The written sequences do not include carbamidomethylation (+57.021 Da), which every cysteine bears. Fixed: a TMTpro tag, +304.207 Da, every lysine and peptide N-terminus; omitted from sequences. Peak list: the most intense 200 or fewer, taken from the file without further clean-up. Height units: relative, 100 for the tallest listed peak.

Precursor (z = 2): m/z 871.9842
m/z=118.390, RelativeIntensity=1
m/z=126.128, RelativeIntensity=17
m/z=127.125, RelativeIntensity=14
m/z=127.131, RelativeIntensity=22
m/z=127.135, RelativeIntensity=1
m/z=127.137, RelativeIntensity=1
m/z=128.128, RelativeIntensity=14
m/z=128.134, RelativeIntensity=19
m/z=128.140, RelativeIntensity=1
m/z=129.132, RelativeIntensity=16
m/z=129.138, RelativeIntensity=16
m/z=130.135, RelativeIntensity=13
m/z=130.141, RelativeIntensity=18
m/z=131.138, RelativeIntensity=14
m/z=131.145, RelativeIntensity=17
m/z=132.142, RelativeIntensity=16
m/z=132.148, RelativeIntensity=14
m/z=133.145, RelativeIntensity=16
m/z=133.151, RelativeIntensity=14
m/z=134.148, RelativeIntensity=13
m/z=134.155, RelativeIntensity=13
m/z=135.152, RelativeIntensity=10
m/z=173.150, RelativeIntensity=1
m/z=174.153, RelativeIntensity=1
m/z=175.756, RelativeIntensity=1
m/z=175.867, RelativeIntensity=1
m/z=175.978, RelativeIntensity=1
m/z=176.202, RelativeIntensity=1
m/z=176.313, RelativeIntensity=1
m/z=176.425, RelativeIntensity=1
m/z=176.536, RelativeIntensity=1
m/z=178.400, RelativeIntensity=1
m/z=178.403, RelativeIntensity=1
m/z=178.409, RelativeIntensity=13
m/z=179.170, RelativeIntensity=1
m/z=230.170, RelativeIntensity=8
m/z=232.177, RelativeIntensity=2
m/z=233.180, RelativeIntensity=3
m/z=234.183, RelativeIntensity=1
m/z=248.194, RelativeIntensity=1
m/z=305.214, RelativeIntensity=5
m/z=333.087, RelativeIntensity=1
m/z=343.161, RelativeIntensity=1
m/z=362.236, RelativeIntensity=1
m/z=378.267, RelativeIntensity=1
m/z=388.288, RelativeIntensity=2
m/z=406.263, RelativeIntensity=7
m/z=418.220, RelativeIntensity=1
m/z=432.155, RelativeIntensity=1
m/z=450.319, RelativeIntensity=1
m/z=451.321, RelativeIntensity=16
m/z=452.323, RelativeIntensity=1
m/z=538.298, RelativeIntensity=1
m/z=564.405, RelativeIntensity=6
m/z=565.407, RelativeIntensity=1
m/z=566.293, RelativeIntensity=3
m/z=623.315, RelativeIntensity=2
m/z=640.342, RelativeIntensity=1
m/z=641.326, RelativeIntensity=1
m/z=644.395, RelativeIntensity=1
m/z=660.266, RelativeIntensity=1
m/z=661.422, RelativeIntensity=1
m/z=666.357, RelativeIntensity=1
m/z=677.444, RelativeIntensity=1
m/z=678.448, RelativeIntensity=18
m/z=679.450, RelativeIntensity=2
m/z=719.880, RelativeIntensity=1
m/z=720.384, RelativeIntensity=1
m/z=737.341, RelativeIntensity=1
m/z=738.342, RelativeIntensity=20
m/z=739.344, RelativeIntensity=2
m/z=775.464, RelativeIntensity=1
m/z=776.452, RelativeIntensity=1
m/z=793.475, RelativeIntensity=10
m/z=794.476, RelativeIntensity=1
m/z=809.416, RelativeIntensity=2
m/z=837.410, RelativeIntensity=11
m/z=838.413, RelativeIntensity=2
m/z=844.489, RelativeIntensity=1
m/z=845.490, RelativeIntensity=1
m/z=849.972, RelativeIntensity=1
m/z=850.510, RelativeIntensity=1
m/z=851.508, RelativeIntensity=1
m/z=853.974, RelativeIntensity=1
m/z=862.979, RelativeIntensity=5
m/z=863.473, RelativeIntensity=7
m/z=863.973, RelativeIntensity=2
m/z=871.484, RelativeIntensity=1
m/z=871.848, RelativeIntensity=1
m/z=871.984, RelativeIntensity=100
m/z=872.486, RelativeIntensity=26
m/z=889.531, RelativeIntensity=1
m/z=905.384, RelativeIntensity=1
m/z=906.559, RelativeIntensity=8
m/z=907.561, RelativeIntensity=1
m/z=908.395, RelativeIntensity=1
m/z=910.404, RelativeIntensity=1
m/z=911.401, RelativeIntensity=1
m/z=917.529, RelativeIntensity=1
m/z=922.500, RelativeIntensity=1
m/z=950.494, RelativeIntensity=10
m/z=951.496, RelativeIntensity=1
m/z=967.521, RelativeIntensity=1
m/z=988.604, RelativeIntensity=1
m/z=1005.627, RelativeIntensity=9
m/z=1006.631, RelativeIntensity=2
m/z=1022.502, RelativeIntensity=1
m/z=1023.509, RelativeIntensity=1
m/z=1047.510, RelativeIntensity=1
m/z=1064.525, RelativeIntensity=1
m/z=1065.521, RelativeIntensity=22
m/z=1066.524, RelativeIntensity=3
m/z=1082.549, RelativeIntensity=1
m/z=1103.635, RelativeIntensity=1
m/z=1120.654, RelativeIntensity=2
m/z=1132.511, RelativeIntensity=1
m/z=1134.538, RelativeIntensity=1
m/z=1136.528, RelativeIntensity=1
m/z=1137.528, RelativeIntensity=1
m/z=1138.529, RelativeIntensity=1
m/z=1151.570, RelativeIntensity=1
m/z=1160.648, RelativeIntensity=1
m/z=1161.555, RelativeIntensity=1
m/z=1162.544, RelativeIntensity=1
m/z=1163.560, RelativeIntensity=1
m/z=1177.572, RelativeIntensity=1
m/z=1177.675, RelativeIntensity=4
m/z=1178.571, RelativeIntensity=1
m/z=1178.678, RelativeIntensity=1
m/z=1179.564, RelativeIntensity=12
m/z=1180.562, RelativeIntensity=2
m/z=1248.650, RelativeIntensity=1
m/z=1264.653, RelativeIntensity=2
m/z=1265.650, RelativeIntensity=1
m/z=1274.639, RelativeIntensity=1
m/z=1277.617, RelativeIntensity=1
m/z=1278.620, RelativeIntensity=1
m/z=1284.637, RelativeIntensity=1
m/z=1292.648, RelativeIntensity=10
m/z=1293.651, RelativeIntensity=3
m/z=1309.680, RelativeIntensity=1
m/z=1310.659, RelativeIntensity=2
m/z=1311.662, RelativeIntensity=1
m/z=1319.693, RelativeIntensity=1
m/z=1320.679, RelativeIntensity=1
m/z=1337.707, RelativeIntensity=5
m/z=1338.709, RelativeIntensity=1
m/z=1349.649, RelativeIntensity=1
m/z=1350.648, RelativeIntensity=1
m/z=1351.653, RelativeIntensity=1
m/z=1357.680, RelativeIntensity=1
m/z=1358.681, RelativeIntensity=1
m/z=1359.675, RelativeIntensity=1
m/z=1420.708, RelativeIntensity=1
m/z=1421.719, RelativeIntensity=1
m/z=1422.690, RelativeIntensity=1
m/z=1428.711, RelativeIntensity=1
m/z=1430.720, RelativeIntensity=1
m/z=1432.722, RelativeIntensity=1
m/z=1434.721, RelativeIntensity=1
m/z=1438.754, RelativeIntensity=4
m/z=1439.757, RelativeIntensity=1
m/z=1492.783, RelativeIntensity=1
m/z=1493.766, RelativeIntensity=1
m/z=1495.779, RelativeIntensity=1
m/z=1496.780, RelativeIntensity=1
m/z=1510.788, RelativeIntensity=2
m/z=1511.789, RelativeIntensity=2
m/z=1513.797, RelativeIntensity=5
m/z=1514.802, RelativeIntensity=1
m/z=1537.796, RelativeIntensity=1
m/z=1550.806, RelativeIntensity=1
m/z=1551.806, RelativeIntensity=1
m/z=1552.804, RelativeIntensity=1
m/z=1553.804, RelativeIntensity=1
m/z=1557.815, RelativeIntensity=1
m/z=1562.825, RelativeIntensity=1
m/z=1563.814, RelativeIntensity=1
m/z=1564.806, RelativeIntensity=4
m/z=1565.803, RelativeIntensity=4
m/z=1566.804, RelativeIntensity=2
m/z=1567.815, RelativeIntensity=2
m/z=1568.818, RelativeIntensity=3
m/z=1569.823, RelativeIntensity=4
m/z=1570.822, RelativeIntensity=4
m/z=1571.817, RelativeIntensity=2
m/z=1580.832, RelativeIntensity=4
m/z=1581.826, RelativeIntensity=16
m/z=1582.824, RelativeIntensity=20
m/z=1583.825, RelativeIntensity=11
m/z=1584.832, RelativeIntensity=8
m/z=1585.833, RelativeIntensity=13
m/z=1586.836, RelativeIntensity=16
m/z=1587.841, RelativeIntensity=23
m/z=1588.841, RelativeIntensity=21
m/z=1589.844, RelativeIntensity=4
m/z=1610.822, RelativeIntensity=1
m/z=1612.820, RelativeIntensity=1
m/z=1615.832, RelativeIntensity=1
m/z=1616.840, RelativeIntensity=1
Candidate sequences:
1. TCGDVLDNLK (firm)
Precursor mass error: +0.5 ppm; Share of listed intensity explained: 71%; Backbone bonds with an ion: 9 of 9
Fragment assignments:
* 126.128 = reporter
* 127.125 = reporter
* 127.131 = reporter
* 127.135 = reporter
* 127.137 = reporter
* 128.128 = reporter
* 128.134 = reporter
* 128.140 = reporter
* 129.132 = reporter
* 129.138 = reporter
* 130.135 = reporter
* 130.141 = reporter
* 131.138 = reporter
* 131.145 = reporter
* 132.142 = reporter
* 132.148 = reporter
* 133.145 = reporter
* 133.151 = reporter
* 134.148 = reporter
* 134.155 = reporter
* 135.152 = reporter
* 305.214 = tag ion
* 333.087 = internal-CGD
* 343.161 = internal-LDN
* 378.267 = a1
* 406.263 = b1
* 432.155 = internal-CGDV
* 451.321 = y1
* 452.323 = y1 isotope
* 538.298 = a2
* 564.405 = y2
* 565.407 = y2 isotope
* 566.293 = b2
* 623.315 = b3
* 661.422 = y3-NH3
* 678.448 = y3
* 679.450 = y3 isotope
* 738.342 = b4
* 739.344 = b4 isotope
* 775.464 = y4-H2O
* 776.452 = y4-NH3
* 793.475 = y4
* 794.476 = y4 isotope
* 809.416 = a5
* 837.410 = b5
* 838.413 = b5 isotope
* 862.979 = parent-H2O^2+
* 863.473 = parent-NH3^2+
* 863.973 = parent-NH3^2+ isotope
* 871.984 = parent^2+
* 872.486 = parent^2+ isotope
* 889.531 = y5-NH3
* 906.559 = y5
* 907.561 = y5 isotope
* 922.500 = a6
* 950.494 = b6
* 951.496 = b6 isotope
* 988.604 = y6-NH3
* 1005.627 = y6
* 1006.631 = y6 isotope
* 1047.510 = b7-H2O
* 1065.521 = b7
* 1066.524 = b7 isotope
* 1103.635 = y7-NH3
* 1120.654 = y7
* 1151.570 = a8
* 1160.648 = y8-NH3
* 1161.555 = b8-H2O
* 1162.544 = b8-NH3
* 1177.675 = y8
* 1178.678 = y8 isotope
* 1179.564 = b8
* 1180.562 = b8 isotope
* 1264.653 = a9
* 1265.650 = a9 isotope
* 1274.639 = b9-H2O
* 1292.648 = b9
* 1293.651 = b9 isotope
* 1319.693 = y9-H2O
* 1320.679 = y9-NH3
* 1337.707 = y9
* 1338.709 = y9 isotope

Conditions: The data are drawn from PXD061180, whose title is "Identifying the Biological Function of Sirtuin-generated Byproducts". Sample source (organism): Homo sapiens. Conditions of this sample: strain: HCT116; material: cell lysate; extract: soluble fraction after 48-58 °C heat gradient; multiplexed treatments: water control, O-acetyl-ADP-ribose, ADP-ribose, nicotinamide, NAD, AMP (1 mM each). Protein digestion was performed with trypsin. Acquired on Orbitrap Fusion Lumos with HCD.